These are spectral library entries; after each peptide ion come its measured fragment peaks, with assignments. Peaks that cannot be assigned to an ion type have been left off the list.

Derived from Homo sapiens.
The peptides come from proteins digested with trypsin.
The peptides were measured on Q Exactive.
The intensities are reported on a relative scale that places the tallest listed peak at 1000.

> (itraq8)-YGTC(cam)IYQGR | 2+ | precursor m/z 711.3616
136.076,1000 = Y immonium
158.092,537 = y1-NH3+
175.119,851 = y1+
232.140,316 = y2+
440.279,392 = a1+
468.276,576 = b1+
523.263,491 = y4+
636.342,266 = y5+
786.374,316 = b4+
796.376,251 = y6+
954.447,953 = y8+
Confidence: 99%

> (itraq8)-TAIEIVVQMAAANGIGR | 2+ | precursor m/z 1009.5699
101.071,315 = Q immonium
175.119,630 = y1+
305.209,735 = intact tag
402.247,478 = y4+
406.258,600 = b1+
459.285,418 = b2-H2O+
477.294,1000 = b2+
590.373,583 = b3+
719.417,916 = b4+
832.499,391 = b5+
1087.566,404 = y11+
1186.626,514 = y12+
1299.705,398 = y13+
1428.755,387 = y14+
Confidence: 99%

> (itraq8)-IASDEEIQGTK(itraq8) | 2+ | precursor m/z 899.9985
305.209,407 = intact tag
390.297,244 = a1+
418.294,1000 = b1+
451.316,426 = y1+
489.330,298 = b2+
552.363,111 = y2+
576.365,88 = b3+
609.383,306 = y3+
691.389,358 = b4+
720.416,154 = y4-NH3+
737.432,87 = y4+
820.431,190 = b5+
949.465,367 = b6+
1062.558,141 = b7+
1190.615,113 = b8+
1381.717,114 = y10+
Confidence: 99%

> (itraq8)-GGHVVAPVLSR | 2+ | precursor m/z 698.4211
110.072,1000 = H immonium
175.119,557 = y1+
362.231,327 = b1+
419.251,268 = b2+
528.318,268 = a3+
556.312,462 = b3+
571.357,235 = y5+
642.393,248 = y6+
655.381,251 = b4+
741.462,346 = y7+
754.453,202 = b5+
840.527,213 = y8+
Confidence: 99%